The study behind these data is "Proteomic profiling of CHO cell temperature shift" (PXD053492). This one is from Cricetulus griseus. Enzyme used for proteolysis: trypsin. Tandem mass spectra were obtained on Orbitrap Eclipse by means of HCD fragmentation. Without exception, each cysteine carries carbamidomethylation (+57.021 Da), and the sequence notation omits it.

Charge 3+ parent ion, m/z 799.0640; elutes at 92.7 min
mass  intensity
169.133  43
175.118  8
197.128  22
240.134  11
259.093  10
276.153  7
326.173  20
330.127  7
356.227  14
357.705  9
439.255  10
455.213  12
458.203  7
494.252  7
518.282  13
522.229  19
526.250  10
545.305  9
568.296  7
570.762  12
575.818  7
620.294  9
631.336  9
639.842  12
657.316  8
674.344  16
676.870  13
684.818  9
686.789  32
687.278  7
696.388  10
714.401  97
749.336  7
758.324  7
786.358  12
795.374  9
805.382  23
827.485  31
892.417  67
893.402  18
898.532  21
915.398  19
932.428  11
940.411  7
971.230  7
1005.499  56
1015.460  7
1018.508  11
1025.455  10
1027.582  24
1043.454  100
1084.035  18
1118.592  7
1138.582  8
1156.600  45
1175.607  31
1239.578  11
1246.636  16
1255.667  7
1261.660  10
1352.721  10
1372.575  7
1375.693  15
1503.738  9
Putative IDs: {"VWAHYEEQPVEEALPVLEEK": "very strong"}
Elemental formula: C110H163N25O35
Backbone bonds with an ion: 13 of 19
Order taken from the database: V1-H4, P15-V16, L17-E18, E19-K20
Peak annotations: {"169.133": "internal PV-CO", "197.128": "internal PV", "259.093": "internal EE", "276.153": "y2", "326.173": "internal PVE", "330.127": "internal EEA", "357.705": "y6²⁺", "439.255": "internal PVLE", "455.213": "internal PVEE", "458.203": "b7²⁺", "494.252": "b4", "518.282": "y4", "522.229": "b8²⁺", "526.250": "internal PVEEA", "568.296": "internal PVLEE", "570.762": "b9²⁺", "620.294": "b10²⁺", "657.316": "b5", "676.870": "y12²⁺", "684.818": "b11²⁺", "696.388": "y6-H2O", "714.401": "y6", "749.336": "b12²⁺", "786.358": "b6", "827.485": "y7", "898.532": "y8", "915.398": "b7", "1015.460": "a8", "1025.455": "b8-H2O", "1027.582": "y9", "1043.454": "b8", "1138.582": "y10-H2O", "1156.600": "y10", "1239.578": "b10", "1255.667": "y11", "1352.721": "y12"}
Probably mixed in: QKVPAQQLQEAGILSMEELQR (3+), giving y1 175.118, b3 356.227, y4 545.305, y5 674.344, y6 805.382, y7 892.417, y8 1005.499, y9 1118.592, y10 1175.607, y12 1375.693, y13 1503.738